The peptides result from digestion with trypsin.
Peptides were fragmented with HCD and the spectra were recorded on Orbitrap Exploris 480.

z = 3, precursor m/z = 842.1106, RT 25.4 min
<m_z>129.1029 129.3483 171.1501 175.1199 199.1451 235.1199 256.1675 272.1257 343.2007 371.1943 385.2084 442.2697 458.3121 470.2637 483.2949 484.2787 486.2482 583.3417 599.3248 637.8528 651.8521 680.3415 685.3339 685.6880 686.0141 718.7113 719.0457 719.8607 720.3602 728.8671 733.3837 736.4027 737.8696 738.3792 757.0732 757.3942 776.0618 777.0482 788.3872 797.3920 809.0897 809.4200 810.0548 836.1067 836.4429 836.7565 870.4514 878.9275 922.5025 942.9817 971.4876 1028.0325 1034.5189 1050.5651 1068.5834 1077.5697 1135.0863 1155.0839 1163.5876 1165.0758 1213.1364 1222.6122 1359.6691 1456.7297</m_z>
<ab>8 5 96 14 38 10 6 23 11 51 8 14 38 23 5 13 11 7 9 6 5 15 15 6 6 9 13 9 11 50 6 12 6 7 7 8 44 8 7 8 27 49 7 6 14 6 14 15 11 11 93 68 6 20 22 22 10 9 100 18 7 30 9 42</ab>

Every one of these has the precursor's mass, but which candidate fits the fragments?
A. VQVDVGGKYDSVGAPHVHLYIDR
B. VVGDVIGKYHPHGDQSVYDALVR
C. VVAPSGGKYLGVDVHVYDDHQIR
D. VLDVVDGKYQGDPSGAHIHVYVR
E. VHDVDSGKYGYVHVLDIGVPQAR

Option: B; peptide: VVGDVIGKYHPHGDQSVYDALVR.

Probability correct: 0.99
Peak labels: 175.1199 = y1 +R, 458.3121 = y4 +ALV, 736.4027 = y6 +YD, 922.5025 = y8 +SV, 1050.5651 = y9 +Q, 1222.6122 = y11 +GD, 1359.6691 = y12 +H, 680.3415 = y12 2+, 1456.7297 = y13 +P, 728.8671 = y13 2+, 797.3920 = y14 2+ +H, 878.9275 = y15 2+ +Y, 942.9817 = y16 2+ +K, 971.4876 = y17 2+ +G, 1028.0325 = y18 2+ +I, 1077.5697 = y19 2+ +V, 1135.0863 = y20 2+ +D, 1163.5876 = y21 2+ +G, 776.0618 = y21 3+, 1213.1364 = y22 2+ +V, 809.0897 = y22 3+, 199.1451 = b2 +VV, 256.1675 = b3 +G, 371.1943 = b4 +D, 470.2637 = b5 +V, 583.3417 = b6 +I, 1068.5834 = b10, 651.8521 = b12 2+ +PH, 737.8696 = b14 2+ +GD, 719.8607 = y13-H2O 2+, 720.3602 = y13-NH3 2+, 788.3872 = y14-H2O 2+, 1155.0839 = y21-NH3 2+, 171.1501 = a2, 343.2007 = a4, 442.2697 = a5, 836.1067 = p-H2O 3+, 836.4429 = p-NH3 3+, 235.1199 = internal-HP, 272.1257 = internal-VGD, 385.2084 = internal-GDVI, 486.2482 = internal-GKYH, 809.4200 = y22 3+ isotope